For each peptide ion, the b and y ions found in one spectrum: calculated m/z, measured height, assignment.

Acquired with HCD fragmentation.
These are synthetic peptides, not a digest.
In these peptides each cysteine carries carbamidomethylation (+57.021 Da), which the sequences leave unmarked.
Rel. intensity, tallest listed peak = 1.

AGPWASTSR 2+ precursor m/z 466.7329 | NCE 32
129.07:0.031 [b2] | 175.12:0.044 [y1] | 226.12:0.073 [b3] | 262.15:0.026 [y2] | 354.18:0.021 [y6++] |
363.20:0.051 [y3] | 402.70:0.700 [y7++] | 412.20:0.047 [b4] | 431.21:0.035 [y8++] | 450.23:0.435 [y4] |
483.24:0.032 [b5] | 521.27:1.000 [y5] | 707.35:0.672 [y6] | 804.40:0.072 [y7] | 861.42:0.027 [y8]

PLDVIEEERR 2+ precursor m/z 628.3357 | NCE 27
175.12:0.327 [y1] | 211.14:0.096 [b2] | 326.17:0.270 [b3] | 331.22:0.545 [y2] | 416.22:0.018 [y6++] |
425.24:0.210 [b4] | 460.26:0.154 [y3] | 465.75:1.000 [y7++] | 523.27:0.222 [y8++] | 538.32:0.089 [b5] |
579.81:0.131 [y9++] | 589.31:0.172 [y4] | 667.37:0.121 [b6] | 718.35:0.112 [y5] | 796.41:0.103 [b7] |
831.43:0.096 [y6] | 925.45:0.205 [b8] | 930.50:0.042 [y7] | 1045.53:0.060 [y8] | 1081.55:0.188 [b9]

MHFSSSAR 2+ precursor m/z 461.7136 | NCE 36
175.12:0.367 [y1] | 269.11:0.585 [b2] | 396.19:0.156 [y7++] | 416.18:0.081 [b3] | 420.22:0.080 [y4] |
507.25:0.483 [y5] | 654.32:1.000 [y6] | 791.38:0.048 [y7]

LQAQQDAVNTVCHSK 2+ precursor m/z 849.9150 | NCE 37
234.14:0.116 [y2] | 242.15:1.000 [b2] | 313.19:0.296 [b3] | 371.20:0.425 [y3] | 531.23:0.522 [y4] |
630.30:0.254 [y5] | 731.35:0.135 [y6] | 845.39:0.465 [y7] | 944.46:0.338 [y8] | 1015.50:0.263 [y9] |
1130.53:0.238 [y10] | 1457.68:0.288 [y13]

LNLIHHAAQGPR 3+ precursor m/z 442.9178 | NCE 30
175.12:0.105 [y1] | 228.13:0.467 [b2] | 300.17:0.019 [y6++] | 329.19:0.087 [y3] | 341.22:0.106 [b3] |
368.70:0.271 [y7++] | 437.23:0.999 [y8++] | 457.25:0.104 [y4] | 493.77:0.413 [y9++] | 528.29:0.205 [y5] |
528.29:0.205 [b10++] | 550.31:0.751 [y10++] | 599.33:0.376 [y6] | 607.33:1.000 [y11++] | 736.38:0.389 [y7] |
873.44:0.109 [y8]

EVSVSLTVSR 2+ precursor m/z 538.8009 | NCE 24
175.12:0.016 [y1] | 229.12:0.204 [b2] | 262.15:0.084 [y2] | 316.15:0.054 [b3] | 331.70:0.011 [y6++] |
361.22:0.095 [y3] | 381.23:0.024 [y7++] | 415.22:0.020 [b4] | 424.75:0.039 [y8++] | 462.27:0.340 [y4] |
474.28:0.006 [y9++] | 502.25:0.020 [b5] | 575.35:0.218 [y5] | 662.38:1.000 [y6] | 716.38:0.005 [b7] |
761.45:0.140 [y7] | 848.48:0.716 [y8]

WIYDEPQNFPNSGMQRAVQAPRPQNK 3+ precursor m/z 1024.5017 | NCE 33
261.16:0.015 [y2] | 300.17:0.216 [b2] | 463.23:0.021 [b3] | 486.27:0.033 [y4] | 578.26:0.042 [b4] |
707.30:0.030 [b5] | 739.42:0.041 [y6] | 790.93:0.042 [y14++] | 810.46:0.036 [y7] | 834.44:0.077 [y15++] |
891.46:0.027 [y16++] | 938.52:0.018 [y8] | 939.99:0.584 [y17++] | 1013.52:0.221 [y18++] | 1070.55:0.182 [y19++] |
1183.10:1.000 [y21++] | 1247.62:0.246 [y22++] | 1305.14:0.144 [y23++] | 1386.67:0.272 [y24++] | 1443.21:0.035 [y25++]

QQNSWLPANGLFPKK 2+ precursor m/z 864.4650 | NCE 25
147.11:0.072 [y1] | 257.12:0.126 [b2] | 372.26:0.219 [y3] | 519.33:0.078 [y4] | 644.28:0.062 [b5] |
757.36:0.076 [b6] | 800.44:0.074 [y14++] | 971.57:1.000 [y9] | 1084.65:0.298 [y10] | 1270.73:0.116 [y11] |
1357.76:0.086 [y12] | 1471.81:0.151 [y13]

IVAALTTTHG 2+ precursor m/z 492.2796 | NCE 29
213.10:0.164 [y2] | 213.16:0.530 [b2] | 284.20:0.158 [b3] | 314.15:0.086 [y3] | 315.17:0.013 [y6++] |
355.23:0.079 [b4] | 386.20:0.009 [y8++] | 415.19:0.079 [y4] | 435.74:0.012 [y9++] | 468.32:0.010 [b5] |
516.24:0.209 [y5] | 629.33:0.184 [y6] | 700.36:0.198 [y7] | 771.40:1.000 [y8] | 870.47:0.100 [y9]

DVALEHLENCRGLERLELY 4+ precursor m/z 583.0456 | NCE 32
182.08:0.085 [y1] | 215.10:0.138 [b2] | 286.14:0.023 [b3] | 295.17:0.020 [y2] | 601.31:0.267 [y14+++] |
635.99:0.008 [b16+++] | 644.32:0.115 [y15+++] | 654.84:0.010 [y10++] | 679.01:0.009 [b17+++] | 682.01:0.168 [y16+++] |
705.69:1.000 [y17+++] | 711.86:0.064 [y11++] | 738.72:0.012 [y18+++] | 776.38:0.162 [y12++] | 822.44:0.009 [y6] |
832.92:0.222 [y13++] | 901.45:0.187 [y14++] | 965.98:0.135 [y15++] | 992.54:0.009 [y8]

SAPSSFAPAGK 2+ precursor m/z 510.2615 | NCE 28
147.11:0.004 [y1] | 159.08:0.040 [b2] | 204.13:0.010 [y2] | 256.13:0.005 [b3] | 343.16:0.002 [b4] |
372.22:0.052 [y4] | 431.23:1.000 [y9++] | 443.26:0.028 [y5] | 466.75:0.010 [y10++] | 590.33:0.031 [y6] |
677.36:0.092 [y7] | 764.39:0.110 [y8] | 861.45:0.105 [y9]

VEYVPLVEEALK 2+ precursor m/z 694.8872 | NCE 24
147.11:0.007 [y1] | 229.12:0.245 [b2] | 260.20:0.008 [y2] | 331.23:0.008 [y3] | 392.18:0.468 [b3] |
449.77:0.114 [y8++] | 460.28:0.008 [y4] | 491.25:0.183 [b4] | 499.30:0.013 [y9++] | 580.83:0.007 [y10++] |
588.30:0.003 [b5] | 589.32:0.027 [y5] | 645.35:0.002 [y11++] | 688.39:0.017 [y6] | 701.39:0.007 [b6] |
800.46:0.008 [b7] | 801.47:0.016 [y7] | 898.52:1.000 [y8] | 997.59:0.094 [y9] | 1058.54:0.002 [b9] |
1129.58:0.003 [b10] | 1160.66:0.209 [y10] | 1289.70:0.009 [y11]